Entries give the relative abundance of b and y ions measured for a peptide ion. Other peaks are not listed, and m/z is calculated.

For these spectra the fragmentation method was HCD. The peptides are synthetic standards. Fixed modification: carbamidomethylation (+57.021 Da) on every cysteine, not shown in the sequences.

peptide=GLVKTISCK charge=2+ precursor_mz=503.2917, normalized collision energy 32
147.113 / 180 "y1"
171.113 / 440 "b2"
270.181 / 110 "b3"
307.143 / 210 "y2"
368.705 / 250 "y6^2+"
394.175 / 400 "y3"
398.276 / 40 "b4"
418.239 / 360 "y7^2+"
474.781 / 70 "y8^2+"
499.324 / 80 "b5"
507.260 / 210 "y4"
608.307 / 999 "y5"
612.408 / 50 "b6"
699.440 / 80 "b7"
736.402 / 869 "y6"
835.471 / 360 "y7"
859.471 / 40 "b8"

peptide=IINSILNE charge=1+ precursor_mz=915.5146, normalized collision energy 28
227.175 / 260 "b2"
262.103 / 80 "y2"
341.218 / 290 "b3"
375.187 / 110 "y3"
428.250 / 999 "b4"
488.271 / 50 "y4"
541.334 / 440 "b5"
575.304 / 30 "y5"
654.419 / 100 "b6"
689.346 / 30 "y6"

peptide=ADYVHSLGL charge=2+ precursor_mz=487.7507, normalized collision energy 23
132.102 / 420 "y1"
187.071 / 480 "b2"
189.123 / 729 "y2"
350.135 / 170 "b3"
394.719 / 350 "y7^2+"
422.203 / 110 "b8^2+"
452.232 / 60 "y8^2+"
526.298 / 320 "y5"
586.262 / 70 "b5"
625.367 / 370 "y6"
673.294 / 110 "b6"
786.378 / 490 "b7"
788.430 / 999 "y7"
843.400 / 619 "b8"
903.457 / 310 "y8"

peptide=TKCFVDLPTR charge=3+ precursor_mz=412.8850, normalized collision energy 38
175.119 / 380 "y1"
187.113 / 150 "y3^2+"
230.150 / 90 "b2"
269.128 / 10 "b4^2+"
276.167 / 240 "y2"
373.219 / 999 "y3"
390.181 / 130 "b3"
486.303 / 290 "y4"
537.249 / 90 "b4"
601.330 / 180 "y5"
636.317 / 20 "b5"
751.344 / 20 "b6"